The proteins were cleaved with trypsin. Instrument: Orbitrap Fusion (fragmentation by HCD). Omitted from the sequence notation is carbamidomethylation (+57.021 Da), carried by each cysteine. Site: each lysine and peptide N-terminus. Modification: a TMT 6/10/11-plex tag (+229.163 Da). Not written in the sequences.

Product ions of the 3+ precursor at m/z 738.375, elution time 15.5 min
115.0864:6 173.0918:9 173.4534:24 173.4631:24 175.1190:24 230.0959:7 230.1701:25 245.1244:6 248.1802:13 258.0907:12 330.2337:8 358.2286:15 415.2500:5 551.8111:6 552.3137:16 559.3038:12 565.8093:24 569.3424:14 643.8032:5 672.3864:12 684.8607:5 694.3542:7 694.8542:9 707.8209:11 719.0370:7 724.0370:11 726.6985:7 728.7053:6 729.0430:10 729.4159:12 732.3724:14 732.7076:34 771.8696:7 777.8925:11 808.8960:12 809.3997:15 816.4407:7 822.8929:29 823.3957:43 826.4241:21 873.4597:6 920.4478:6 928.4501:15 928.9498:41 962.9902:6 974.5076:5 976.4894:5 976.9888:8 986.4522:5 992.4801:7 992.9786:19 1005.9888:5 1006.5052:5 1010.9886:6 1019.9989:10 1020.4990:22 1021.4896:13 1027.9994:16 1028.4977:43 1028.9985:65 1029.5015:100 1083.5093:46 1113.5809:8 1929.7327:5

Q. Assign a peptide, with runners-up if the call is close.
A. QGGSIGSGTRPCPCPPLSR
Est. probability: 99%

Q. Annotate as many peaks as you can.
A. 175.1190 is y1, 569.3424 is y5, 826.4241 is y7, 986.4522 is y8, 1083.5093 is y9, 928.4501 is y18(2+), 358.2286 is b1, 415.2500 is b2, 559.3038 is b4, 672.3864 is b5, 729.4159 is b6, 816.4407 is b7, 873.4597 is b8, 974.5076 is b9, 565.8093 is b10(2+), 694.3542 is b12(2+), 822.8929 is b14(2+), 976.4894 is b17(2+), 1019.9989 is b18(2+), 245.1244 is y2-NH3, 552.3137 is y5-NH3, 809.3997 is y7-NH3, 1113.5809 is b10-NH3, 1010.9886 is b18-H2O(2+), 330.2337 is a1, 732.3724 is prec-H2O(3+), 732.7076 is prec-NH3(3+), 230.1701 is tag ion, 694.8542 is b12(2+) 13C, 823.3957 is b14(2+) 13C, 976.9888 is b17(2+) 13C, 1020.4990 is b18(2+) 13C

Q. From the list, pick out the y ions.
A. y1, y5, y7, y8, y9 and y18.

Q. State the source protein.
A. Coiled-coil domain-containing protein 188 (CCDC188, H7C350), residues 118 to 136.

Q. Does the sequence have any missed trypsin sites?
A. None were missed.

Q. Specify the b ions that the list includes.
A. b1, b2, b4, b5, b6, b7, b8, b9, b10, b12, b14, b17 and b18.